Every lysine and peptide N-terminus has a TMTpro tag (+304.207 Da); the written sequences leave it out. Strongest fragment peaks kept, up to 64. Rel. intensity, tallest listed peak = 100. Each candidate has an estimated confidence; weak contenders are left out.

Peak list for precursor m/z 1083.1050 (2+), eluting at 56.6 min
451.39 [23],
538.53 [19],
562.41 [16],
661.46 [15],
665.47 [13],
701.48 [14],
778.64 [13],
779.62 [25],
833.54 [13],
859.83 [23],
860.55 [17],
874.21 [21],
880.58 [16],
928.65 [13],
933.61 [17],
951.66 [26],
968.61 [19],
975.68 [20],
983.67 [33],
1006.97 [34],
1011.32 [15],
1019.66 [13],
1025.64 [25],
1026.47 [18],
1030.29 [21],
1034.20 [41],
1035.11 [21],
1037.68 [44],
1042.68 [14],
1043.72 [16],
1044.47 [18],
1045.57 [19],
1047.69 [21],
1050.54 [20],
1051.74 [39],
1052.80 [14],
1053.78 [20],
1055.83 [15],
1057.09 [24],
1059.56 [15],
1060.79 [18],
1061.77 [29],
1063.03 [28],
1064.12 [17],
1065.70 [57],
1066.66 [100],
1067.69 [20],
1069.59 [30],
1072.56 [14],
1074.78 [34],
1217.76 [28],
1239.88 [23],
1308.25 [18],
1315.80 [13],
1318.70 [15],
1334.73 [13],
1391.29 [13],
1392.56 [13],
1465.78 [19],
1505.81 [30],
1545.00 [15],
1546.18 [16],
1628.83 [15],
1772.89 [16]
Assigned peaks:
- 451.39: y(1) +K
- 538.53: y(2) +S
- 701.48: y(3) +Y
- 562.41: b(2) +WA
- 661.46: b(3) +V
- 1066.66: b(8)
- 1067.69: b(8) isotope
Peptide call: WAVSSGSSTALLYSK
ID confidence: 90%
Modified residues: only the fixed ones; Share of listed intensity explained: 15%; Bonds covered: 6 of 14; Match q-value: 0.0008; Source protein: Transcription intermediary factor 1-alpha (TRIM24, O15164)

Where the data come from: Sample origin: Homo sapiens. HEK293T cells were subjected to Torin1 treatment or withdrawal of single amino acids, and newly synthesized proteins were labelled with azidohomoalanine, enriched on streptavidin and quantified by TMTpro 16plex. Conditions of this sample: strain: HEK293T; material: cultured cells; extract: AHA-labelled newly synthesized proteins, streptavidin enrichment. Proteins were proteolysed with trypsin. Spectra from Orbitrap Fusion Lumos, fragmentation method CID. Fragment tolerance: 0.5 m/z.